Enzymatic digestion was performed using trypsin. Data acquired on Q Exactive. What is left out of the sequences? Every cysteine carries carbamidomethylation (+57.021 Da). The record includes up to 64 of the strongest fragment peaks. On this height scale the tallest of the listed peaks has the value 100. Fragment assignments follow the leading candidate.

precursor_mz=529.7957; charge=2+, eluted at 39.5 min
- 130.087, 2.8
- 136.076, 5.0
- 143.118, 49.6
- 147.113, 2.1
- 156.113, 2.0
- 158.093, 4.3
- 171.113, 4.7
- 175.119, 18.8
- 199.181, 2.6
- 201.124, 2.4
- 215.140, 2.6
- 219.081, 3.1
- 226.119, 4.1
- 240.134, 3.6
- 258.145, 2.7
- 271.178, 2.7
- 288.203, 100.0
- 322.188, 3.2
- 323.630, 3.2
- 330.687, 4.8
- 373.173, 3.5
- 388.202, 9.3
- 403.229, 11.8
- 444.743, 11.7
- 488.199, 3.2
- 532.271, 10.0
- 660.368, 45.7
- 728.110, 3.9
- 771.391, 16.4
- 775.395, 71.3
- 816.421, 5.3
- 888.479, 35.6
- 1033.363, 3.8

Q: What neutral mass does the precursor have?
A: The m/z less the proton mass (1.00728), all multiplied by 2, is 1057.577 Da.

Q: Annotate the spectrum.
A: 143.12 -> a(2) | 158.09 -> y(1)-NH3 | 171.11 -> b(2) | 175.12 -> y(1) | 240.13 -> internal KE-H2O | 258.15 -> internal KE | 271.18 -> y(2)-NH3 | 288.20 -> y(2) | 330.69 -> y(5)++ | 373.17 -> internal DKE | 388.20 -> y(6)++ | 403.23 -> y(3) | 444.74 -> y(7)++ | 488.20 -> internal DKED | 532.27 -> y(4) | 660.37 -> y(5) | 771.39 -> b(7) | 775.40 -> y(6) | 888.48 -> y(7)

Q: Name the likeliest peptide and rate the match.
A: GIIDKEDLR, 99%

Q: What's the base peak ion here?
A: m/z 288.203, ion y(2), the last 2 residues (LR), charge 1+.

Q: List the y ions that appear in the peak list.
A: y1, y2, y3, y4, y5, y6 and y7.